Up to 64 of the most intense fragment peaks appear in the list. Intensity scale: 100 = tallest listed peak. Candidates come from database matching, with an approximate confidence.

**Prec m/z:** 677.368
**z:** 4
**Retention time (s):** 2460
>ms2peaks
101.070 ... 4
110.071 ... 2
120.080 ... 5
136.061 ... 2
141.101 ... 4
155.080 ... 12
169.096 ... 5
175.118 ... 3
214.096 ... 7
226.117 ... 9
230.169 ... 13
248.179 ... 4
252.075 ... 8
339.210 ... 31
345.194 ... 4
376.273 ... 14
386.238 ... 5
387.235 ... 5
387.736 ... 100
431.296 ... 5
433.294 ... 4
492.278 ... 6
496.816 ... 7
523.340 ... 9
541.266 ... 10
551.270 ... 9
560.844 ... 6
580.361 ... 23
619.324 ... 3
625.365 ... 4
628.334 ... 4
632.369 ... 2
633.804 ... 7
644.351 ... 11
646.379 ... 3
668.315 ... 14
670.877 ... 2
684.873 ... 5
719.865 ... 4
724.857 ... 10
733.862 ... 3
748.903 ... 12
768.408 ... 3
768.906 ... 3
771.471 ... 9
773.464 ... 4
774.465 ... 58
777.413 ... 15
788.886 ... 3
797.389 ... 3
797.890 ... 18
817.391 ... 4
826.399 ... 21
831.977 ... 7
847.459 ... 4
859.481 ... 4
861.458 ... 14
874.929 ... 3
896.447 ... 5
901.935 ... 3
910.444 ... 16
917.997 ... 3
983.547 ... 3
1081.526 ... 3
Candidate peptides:
1) [TMT6plex]-DK[TMT6plex]S[Phospho]PDGQSLQGPALPPGFK[TMT6plex]	99%
Modified residues: a TMT 6/10/11-plex tag on the N-terminus, a TMT 6/10/11-plex tag on K2, phosphorylation on S3 and a TMT 6/10/11-plex tag on K19
Formula: C110[13C]12H196N26[15N]3O37P
Monoisotopic mass: 2705.4398 Da
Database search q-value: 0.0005
Protein match: GPALPP motifs-containing protein 1 (gpalpp1, Q6DBU2)
Residues: 106-124
Species: Danio rerio
Observed mass: 2705.443 Da
Fragment assignments: immonium Q = 101.070; immonium F = 120.080; PA-CO internal = 141.101; GP internal = 155.080; PA internal = 169.096; GPA internal = 226.117; whole tag = 230.169; y(4)^2+ = 339.210; b(1) = 345.194; y(1) = 376.273; b(3)-H3PO4^2+ = 386.238; y(5)^2+ = 387.736; b(5)-H3PO4^2+ = 492.278; y(2) = 523.340; b(5)^2+ = 541.266; y(3) = 580.361; b(8)-H3PO4^2+ = 628.334; b(7)^2+ = 633.804; b(8)-H2O^2+ = 668.315; b(9)-H3PO4^2+ = 684.873; b(9)-H2O^2+ = 724.857; b(9)^2+ = 733.862; b(10)-H3PO4^2+ = 748.903; b(3)-H3PO4 = 771.471; y(5) = 774.465; b(11)-H3PO4^2+ = 777.413; b(10)-H2O^2+ = 788.886; b(10)^2+ = 797.890; b(11)-H2O^2+ = 817.391; b(11)^2+ = 826.399; b(13)-H3PO4^2+ = 861.458; b(12)^2+ = 874.929; b(13)-NH3^2+ = 901.935; b(13)^2+ = 910.444; b(14)-H3PO4^2+ = 917.997; b(5)-H3PO4 = 983.547; b(5) = 1081.526

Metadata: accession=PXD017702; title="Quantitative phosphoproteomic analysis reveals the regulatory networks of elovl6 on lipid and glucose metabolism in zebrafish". Organism(s): Danio rerio. Sample details: material: liver; extract: IMAC phosphopeptide enrichment; tmt mix: wild type and elovl6 knockout livers. Peptides were produced with trypsin as the protease. The instrument in this experiment was Q Exactive Plus; ions were fragmented by HCD.